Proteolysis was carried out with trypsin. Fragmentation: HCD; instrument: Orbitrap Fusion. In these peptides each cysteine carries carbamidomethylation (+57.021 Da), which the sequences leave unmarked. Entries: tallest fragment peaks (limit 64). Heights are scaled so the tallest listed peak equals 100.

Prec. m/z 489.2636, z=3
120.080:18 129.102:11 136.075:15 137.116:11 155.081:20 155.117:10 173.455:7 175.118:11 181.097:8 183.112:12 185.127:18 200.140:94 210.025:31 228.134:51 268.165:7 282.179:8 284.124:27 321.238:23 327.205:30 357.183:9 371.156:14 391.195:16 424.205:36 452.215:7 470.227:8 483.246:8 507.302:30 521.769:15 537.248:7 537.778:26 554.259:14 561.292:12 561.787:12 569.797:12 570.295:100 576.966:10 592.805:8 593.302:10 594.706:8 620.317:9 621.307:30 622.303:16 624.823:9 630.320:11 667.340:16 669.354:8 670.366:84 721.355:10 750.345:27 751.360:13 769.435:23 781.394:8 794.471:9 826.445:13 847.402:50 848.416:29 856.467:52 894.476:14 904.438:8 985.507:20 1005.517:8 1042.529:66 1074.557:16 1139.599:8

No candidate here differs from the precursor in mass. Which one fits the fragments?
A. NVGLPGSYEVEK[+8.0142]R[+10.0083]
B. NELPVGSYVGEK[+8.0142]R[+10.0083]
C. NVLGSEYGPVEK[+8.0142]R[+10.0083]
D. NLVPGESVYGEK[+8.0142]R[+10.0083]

Answer: D

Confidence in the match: 0.99
Marked peaks:
immonium Y 136.075
internal-PG 155.081
y1 185.127
a2 200.140
b2 228.134
internal-PGE 284.124
y2 321.238
b3 327.205
internal-PGES 371.156
internal-PGESV 470.227
y4 507.302
y9++ 521.769
y10-H2O++ 561.292
y10-NH3++ 561.787
y10++ 570.295
b6-NH3 593.302
y5 670.366
y6 769.435
y7 856.467
y8 985.507
y9 1042.529
y10 1139.599